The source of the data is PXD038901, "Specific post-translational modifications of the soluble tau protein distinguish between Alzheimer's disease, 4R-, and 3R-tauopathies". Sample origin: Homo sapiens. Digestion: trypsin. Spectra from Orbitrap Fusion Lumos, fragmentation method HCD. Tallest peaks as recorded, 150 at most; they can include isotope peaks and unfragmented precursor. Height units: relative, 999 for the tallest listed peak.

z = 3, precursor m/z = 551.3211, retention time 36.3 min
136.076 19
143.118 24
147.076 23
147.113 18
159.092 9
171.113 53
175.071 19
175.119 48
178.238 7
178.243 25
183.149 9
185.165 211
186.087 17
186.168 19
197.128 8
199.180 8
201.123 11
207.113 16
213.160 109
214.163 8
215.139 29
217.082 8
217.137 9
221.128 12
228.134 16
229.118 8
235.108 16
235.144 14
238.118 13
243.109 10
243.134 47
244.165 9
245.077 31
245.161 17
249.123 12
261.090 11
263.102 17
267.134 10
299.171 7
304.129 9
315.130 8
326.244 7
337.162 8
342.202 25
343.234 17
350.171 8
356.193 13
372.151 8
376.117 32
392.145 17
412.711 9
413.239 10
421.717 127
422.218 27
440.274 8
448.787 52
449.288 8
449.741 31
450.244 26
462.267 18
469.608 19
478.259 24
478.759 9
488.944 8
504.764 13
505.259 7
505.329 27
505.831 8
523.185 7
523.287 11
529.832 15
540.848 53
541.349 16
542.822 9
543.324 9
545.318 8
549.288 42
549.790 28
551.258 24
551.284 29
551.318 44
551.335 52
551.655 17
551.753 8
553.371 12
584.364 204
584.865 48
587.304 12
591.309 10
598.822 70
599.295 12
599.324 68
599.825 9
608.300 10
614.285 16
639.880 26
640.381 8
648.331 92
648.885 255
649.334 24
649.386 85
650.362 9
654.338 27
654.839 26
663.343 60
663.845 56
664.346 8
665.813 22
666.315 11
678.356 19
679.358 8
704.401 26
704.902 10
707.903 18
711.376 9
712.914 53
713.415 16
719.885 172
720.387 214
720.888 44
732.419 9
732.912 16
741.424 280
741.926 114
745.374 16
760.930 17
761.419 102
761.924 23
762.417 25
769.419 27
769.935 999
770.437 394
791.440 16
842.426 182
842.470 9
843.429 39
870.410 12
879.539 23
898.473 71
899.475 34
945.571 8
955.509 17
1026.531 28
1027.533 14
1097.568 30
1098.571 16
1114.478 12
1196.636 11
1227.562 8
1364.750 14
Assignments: 143.118 -> a2, 171.113 -> b2, 175.119 -> y1, 186.087 -> internal GQ, 215.139 -> internal EI-CO, 217.082 -> internal ES, 228.134 -> b3, 243.109 -> internal GGQ, 243.134 -> internal EI, 315.130 -> internal GQE, 356.193 -> b4, 372.151 -> internal GGQE, 440.274 -> y7-NH3 2+, 448.787 -> y7 2+, 449.288 -> y7 2+ isotope, 505.329 -> y8 2+, 505.831 -> y8 2+ isotope, 540.848 -> y9 2+, 541.349 -> y9 2+ isotope, 545.318 -> prec-H2O 3+, 551.318 -> prec 3+, 551.655 -> prec 3+ isotope, 584.364 -> y10 2+, 584.865 -> y10 2+ isotope, 639.880 -> y11-H2O 2+, 640.381 -> y11-H2O 2+ isotope, 648.885 -> y11 2+, 649.386 -> y11 2+ isotope, 704.401 -> y12-NH3 2+, 704.902 -> y12-NH3 2+ isotope, 712.914 -> y12 2+, 713.415 -> y12 2+ isotope, 732.419 -> y13-H2O 2+, 732.912 -> y13-NH3 2+, 741.424 -> y13 2+, 741.926 -> y13 2+ isotope, 760.930 -> y14-H2O 2+, 761.419 -> y14-NH3 2+, 761.924 -> y14-NH3 2+ isotope, 769.935 -> y14 2+, 770.437 -> y14 2+ isotope, 879.539 -> y7-NH3, 1364.750 -> b13
Top hit: IGGQESALPLREIIR (99%)
Matched intensity: 52%
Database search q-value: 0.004
Organism: Homo sapiens
Observed mass: 1650.941 Da
Peptide ends: one end was not made by the enzyme
Residues the ladder does not order: P9-I13